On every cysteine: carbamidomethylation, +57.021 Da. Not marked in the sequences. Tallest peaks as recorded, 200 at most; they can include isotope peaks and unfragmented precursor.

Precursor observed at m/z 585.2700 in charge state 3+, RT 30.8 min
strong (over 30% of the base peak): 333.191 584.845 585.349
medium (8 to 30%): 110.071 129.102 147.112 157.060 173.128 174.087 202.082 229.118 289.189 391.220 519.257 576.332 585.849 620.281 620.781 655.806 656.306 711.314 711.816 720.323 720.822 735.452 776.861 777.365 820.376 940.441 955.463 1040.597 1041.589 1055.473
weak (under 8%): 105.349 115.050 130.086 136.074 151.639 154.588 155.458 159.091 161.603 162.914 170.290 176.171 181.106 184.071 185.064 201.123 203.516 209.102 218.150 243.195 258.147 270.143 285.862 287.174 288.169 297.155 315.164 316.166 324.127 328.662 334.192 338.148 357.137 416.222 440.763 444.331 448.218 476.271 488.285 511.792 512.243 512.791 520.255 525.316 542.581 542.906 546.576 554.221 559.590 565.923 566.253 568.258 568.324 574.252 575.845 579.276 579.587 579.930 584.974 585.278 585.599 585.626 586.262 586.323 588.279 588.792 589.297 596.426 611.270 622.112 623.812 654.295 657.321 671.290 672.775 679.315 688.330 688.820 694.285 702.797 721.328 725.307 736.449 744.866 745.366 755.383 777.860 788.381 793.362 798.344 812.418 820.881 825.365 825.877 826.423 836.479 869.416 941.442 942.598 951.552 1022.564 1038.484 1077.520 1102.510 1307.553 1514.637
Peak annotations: 147.112 y1 +K, 333.191 y2 +W, 448.218 y3 +D, 519.257 y4 +A, 656.306 y5 +H, 328.662 y5++, 755.383 y6 +V, 826.423 y7 +A, 955.463 y8 +E, 1102.510 y9 +M[+15.9949], 620.281 y10++ +H, 655.806 y11++ +A, 720.323 y12++ +E, 776.861 y13++ +I, 820.376 y14++ +S, 202.082 b2 +NS, 315.164 b3 +I, 711.314 b13++, 129.102 y1-H2O, 130.086 y1-NH3, 316.166 y2-NH3, 588.279 y10-CH4SO++, 611.270 y10-H2O++, 744.866 y13-CH4SO++, 788.381 y14-CH4SO++, 184.071 b2-H2O, 297.155 b3-H2O, 702.797 b13-NH3++, 174.087 a2, 287.174 a3, 579.276 precursor-H2O+++, 579.587 precursor-NH3+++, 173.128 int. SI-CO, 181.106 int. AH-CO, 201.123 int. SI, 209.102 int. AH, 324.127 int. HAD, 338.148 int. EAH, 110.071 imm(H), 159.091 imm(W), 334.192 y2 iso1, 620.781 y10++ iso1, 711.816 b13++ iso1, 720.822 y12++ iso1, 721.328 y12++ iso2, 745.366 y13-CH4SO++ iso1, 777.365 y13++ iso1, 777.860 y13++ iso2, 820.881 y14++ iso1
Proposed peptides:
1. NSIEAHM[+15.9949]EAVHADWK, probability 99%
PTMs: oxidation on M7 | Mass error: -0.5 ppm | Matched intensity: 45% | Bond coverage: 14 of 14 | Source protein: Periplakin (PPL, O60437) | Taxon: Homo sapiens | Neutral mass: 1752.788 Da | Order not shown by the fragments: none

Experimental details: The sample was sourced from Homo sapiens. Enzyme: trypsin. Note that fragmentation was by HCD.